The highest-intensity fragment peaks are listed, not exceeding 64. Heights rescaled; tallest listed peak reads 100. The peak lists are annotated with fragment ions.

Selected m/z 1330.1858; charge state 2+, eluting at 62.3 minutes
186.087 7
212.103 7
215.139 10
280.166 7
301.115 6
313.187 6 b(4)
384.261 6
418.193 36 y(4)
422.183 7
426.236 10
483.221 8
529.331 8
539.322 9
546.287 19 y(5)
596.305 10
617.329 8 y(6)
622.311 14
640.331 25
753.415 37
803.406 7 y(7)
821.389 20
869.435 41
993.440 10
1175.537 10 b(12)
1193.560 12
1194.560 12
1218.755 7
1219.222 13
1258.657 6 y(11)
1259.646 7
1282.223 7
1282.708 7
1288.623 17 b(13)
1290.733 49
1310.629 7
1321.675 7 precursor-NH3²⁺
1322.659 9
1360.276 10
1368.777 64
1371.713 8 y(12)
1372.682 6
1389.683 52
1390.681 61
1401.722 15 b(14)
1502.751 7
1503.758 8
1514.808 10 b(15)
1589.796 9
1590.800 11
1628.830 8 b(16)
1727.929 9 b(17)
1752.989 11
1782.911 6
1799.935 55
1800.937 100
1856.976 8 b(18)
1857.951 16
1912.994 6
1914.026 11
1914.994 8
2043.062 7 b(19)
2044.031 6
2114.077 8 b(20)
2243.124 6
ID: AIAGVSGFGYDHLILNVEWAKPSTN
ID confidence: 90%
Modified residues: none
Monoisotopic mass: 2658.3442 Da
Explained intensity: 19%
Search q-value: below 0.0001
Protein match: Eukaryotic translation initiation factor 3 subunit G (EIF3G, O75821)
Location: 296-320
Protein's organism: Homo sapiens
Measured neutral mass: 2658.357 Da

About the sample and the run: The sample was obtained from Homo sapiens. Sample conditions: strain: HEK293T; material: cells; treatment: paclitaxel (mitotic arrest); time: mitosis; medium: DMEM with 10% fetal bovine serum; extract: anti-FLAG immunoprecipitation, in-gel digest. The sample was digested using trypsin. Measured on Q Exactive HF (HCD).